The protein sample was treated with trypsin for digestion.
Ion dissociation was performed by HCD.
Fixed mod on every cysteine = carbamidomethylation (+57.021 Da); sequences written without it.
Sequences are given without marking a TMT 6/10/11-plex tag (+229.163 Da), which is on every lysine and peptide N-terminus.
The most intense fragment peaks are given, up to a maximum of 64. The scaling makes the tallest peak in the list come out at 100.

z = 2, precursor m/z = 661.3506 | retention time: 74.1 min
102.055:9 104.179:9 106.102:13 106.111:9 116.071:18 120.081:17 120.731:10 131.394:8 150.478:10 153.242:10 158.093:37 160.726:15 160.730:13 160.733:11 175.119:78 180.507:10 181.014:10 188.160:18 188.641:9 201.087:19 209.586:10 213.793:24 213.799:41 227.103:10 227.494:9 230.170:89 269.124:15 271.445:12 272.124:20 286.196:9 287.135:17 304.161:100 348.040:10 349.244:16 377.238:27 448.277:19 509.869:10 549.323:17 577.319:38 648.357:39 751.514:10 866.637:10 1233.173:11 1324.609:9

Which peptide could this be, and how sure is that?
FAEALAADER
Est. probability: 0.99

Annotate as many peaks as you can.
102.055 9 E immonium
104.179 9 ?
106.102 13 ?
106.111 9 ?
116.071 18 ?
120.081 17 F immonium
120.731 10 ?
131.394 8 ?
150.478 10 ?
153.242 10 ?
158.093 37 y1-NH3
160.726 15 ?
160.730 13 ?
160.733 11 ?
175.119 78 y1
180.507 10 ?
181.014 10 ?
188.160 18 ?
188.641 9 ?
201.087 19 int. AE
209.586 10 ?
213.793 24 ?
213.799 41 ?
227.103 10 ?
227.494 9 ?
230.170 89 intact tag
269.124 15 ?
271.445 12 ?
272.124 20 int. AEA
286.196 9 ?
287.135 17 y2-NH3
304.161 100 y2
348.040 10 ?
349.244 16 a1
377.238 27 b1
448.277 19 b2
509.869 10 ?
549.323 17 a3
577.319 38 b3
648.357 39 b4
751.514 10 ?
866.637 10 ?
1233.173 11 ?
1324.609 9 ?

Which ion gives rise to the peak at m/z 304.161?
The ion observed at m/z 304.161 is y2. It represents the last 2 residues (ER), charge 1+.

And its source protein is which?
Ubiquitin conjugation factor E4 B (Ube4B, Q9VK44), residues 1080 to 1089.

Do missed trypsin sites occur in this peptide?
None present.

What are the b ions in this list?
b1, b2, b3 and b4.